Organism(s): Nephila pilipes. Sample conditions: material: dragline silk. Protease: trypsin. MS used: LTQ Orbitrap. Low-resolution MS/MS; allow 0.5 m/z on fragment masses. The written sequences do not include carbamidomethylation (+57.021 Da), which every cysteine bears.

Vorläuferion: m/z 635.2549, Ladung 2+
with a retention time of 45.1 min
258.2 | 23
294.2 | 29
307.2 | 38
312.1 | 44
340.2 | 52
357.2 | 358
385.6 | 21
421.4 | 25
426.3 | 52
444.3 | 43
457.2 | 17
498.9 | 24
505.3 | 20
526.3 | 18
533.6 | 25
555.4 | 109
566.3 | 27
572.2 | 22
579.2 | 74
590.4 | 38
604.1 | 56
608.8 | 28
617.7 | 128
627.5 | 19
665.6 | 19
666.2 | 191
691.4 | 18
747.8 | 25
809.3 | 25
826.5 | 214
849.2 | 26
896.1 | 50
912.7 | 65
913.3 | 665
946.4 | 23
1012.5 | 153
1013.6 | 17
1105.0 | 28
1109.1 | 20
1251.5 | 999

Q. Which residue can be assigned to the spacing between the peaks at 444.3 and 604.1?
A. The spacing comes out at 159.8. That corresponds to cysteine (C) with carbamidomethylation, residue mass 160.0.

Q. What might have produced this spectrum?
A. CPVSCSGTNCK, probability 0.99

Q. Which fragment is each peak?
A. 913.3 y8, 357.2 b3, 826.5 y7, 666.2 y6, 1012.5 y9, 555.4 y10²⁺, 579.2 y5, 604.1 b5, 426.3 b4-H2O, 444.3 b4, 307.2 y2, 849.2 b8, 809.3 y7-NH3, 421.4 y3, 946.4 b9-NH3, 258.2 b2, 691.4 b6, 1013.6 y9+i

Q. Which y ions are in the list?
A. y2, y3, y5, y6, y7, y8, y9 and y10.